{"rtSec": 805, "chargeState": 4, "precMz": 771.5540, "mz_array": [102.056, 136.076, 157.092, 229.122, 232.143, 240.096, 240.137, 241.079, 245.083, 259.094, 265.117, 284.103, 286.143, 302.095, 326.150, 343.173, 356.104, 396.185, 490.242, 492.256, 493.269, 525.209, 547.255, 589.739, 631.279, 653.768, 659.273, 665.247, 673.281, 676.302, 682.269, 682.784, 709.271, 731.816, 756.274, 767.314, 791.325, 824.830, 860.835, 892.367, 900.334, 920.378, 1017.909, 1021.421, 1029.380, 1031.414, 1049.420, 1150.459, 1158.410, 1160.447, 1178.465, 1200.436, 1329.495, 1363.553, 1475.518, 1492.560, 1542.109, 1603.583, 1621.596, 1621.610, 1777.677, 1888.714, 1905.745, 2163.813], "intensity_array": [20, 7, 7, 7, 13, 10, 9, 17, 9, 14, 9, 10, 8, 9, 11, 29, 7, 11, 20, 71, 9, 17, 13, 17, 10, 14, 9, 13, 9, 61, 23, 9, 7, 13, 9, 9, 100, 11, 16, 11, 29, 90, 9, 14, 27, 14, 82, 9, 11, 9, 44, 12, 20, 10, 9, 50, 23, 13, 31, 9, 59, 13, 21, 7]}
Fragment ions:
y(2): 232.143
y(4): 492.256
y(5): 900.334
y(6): 1029.380
y(7): 1158.410
y(9): 1329.495
y(9)(2+): 665.247
y(10): 1492.560
y(11): 1621.596
y(12)(2+): 860.835
y(13): 1777.677
y(14): 1905.745
y(15)(2+): 1017.909
y(16): 2163.813
b(3): 343.173
b(4): 490.242
b(5): 547.255
b(6): 676.302
b(7): 791.325
b(8): 920.378
b(9): 1049.420
b(9)(2+): 525.209
b(10): 1178.465
b(10)(2+): 589.739
b(11)(2+): 653.768
b(12): 1363.553
b(12)(2+): 682.269
b(13)(2+): 731.816
y(10)-17: 1475.518
y(11)-18: 1603.583
y(14)-17: 1888.714
b(3)-17: 326.150
b(6)-17: 659.273
b(9)-18: 1031.414
b(10)-18: 1160.447
b(12)-18(2+): 673.281
a(9): 1021.421
precursor(2+): 1542.109
int. EE: 259.094
int. GVE: 286.143
imm E: 102.056
imm Y: 136.076
Candidates:
  RADFGEDEEEQGVEYGNEEC[Glutathione]PYGR | 90%
Formula: C125H179N35O53S2
Precursor error: +1.3 ppm
Matched intensity: 84%
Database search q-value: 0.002
Observed mass: 3082.187 Da
Order taken from the database: R1-D3, G16-N17, P21-Y22, G23-R24

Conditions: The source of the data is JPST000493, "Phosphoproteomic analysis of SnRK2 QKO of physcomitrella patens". Conditions of this sample: organism: Physcomitrella patens. The protein sample was treated with trypsin for digestion. The measurements were made on TripleTOF 5600.